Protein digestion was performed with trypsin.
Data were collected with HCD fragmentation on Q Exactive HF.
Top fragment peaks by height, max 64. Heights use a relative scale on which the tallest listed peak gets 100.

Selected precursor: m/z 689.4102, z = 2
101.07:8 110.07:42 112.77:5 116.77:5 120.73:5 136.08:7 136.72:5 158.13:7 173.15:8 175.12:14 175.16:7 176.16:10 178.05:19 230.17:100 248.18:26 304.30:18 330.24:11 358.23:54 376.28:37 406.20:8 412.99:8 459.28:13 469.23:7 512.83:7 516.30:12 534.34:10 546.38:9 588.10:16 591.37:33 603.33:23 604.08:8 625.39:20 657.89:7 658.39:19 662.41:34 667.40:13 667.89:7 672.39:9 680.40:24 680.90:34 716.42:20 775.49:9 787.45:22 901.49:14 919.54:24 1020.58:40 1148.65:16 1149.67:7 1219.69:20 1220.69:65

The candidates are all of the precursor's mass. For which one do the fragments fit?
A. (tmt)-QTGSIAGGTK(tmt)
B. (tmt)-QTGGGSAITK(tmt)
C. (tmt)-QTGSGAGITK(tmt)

Candidate A. Tally of matched b and y ions: 14 for A, 7 for B and 9 for C.

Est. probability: 0.99
Peak assignments: [(376.28, "y1"), (534.34, "y3"), (591.37, "y4"), (662.41, "y5"), (775.49, "y6"), (919.54, "y8"), (1020.58, "y9"), (358.23, "b1"), (459.28, "b2"), (516.30, "b3"), (603.33, "b4"), (716.42, "b5"), (787.45, "b6"), (901.49, "b8"), (330.24, "a1"), (680.40, "precursor-18^2"), (680.90, "precursor-17^2"), (101.07, "Imm-Q"), (230.17, "cleaved tag")]